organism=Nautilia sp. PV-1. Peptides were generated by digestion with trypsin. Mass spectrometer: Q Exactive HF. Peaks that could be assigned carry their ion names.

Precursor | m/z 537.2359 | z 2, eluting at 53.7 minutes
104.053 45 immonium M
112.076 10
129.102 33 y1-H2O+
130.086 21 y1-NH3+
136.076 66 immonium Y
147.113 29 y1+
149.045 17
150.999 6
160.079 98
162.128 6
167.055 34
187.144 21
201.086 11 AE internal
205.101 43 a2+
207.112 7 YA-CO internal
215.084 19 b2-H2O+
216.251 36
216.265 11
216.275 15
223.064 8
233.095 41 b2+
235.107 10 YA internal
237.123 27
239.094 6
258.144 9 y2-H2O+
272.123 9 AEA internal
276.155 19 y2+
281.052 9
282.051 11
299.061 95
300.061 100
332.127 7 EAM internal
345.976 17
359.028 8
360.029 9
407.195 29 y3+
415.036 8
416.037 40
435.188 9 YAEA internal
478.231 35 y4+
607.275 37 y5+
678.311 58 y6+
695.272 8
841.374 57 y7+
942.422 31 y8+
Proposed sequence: MTYAEAMEK (99%)
Modifications: none
Monoisotopic mass: 1072.4569 Da
Mass error: +0.3 ppm
Explained intensity: 51%
Bond coverage: 8 of 8
Order taken from the database: none